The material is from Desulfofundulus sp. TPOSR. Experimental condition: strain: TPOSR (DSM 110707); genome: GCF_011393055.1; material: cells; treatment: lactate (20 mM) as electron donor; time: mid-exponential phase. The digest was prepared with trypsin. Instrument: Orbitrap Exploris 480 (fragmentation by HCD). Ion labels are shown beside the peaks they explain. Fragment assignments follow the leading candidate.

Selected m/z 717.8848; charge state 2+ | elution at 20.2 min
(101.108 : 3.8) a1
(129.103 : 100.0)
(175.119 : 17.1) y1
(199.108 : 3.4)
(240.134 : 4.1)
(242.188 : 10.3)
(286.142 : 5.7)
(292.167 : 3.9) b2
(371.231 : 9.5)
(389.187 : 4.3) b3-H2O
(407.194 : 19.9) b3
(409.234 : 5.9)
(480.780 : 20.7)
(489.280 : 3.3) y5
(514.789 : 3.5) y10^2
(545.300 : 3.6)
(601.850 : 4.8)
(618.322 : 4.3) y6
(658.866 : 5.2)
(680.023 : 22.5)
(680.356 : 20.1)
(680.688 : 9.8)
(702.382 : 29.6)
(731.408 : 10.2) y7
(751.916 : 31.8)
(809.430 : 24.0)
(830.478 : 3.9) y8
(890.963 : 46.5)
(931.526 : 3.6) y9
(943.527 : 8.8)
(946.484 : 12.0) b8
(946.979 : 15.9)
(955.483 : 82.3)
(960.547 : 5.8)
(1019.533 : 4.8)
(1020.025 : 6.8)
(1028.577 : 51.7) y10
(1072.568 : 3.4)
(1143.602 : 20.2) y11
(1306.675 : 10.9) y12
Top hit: KYDPTVIESVGAR (confidence 0.99)
PTMs: none
Formula: C63H103N17O21
Matched intensity: 26%
Bonds covered: 9 of 12
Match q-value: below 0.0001
Source protein: Mu-like prophage host-nuclease inhibitor protein Gam (SAMN02745219_02910, A0A1M6KLB4)
Position in protein: 135-147
Order not fixed by the main ion series: S9-A12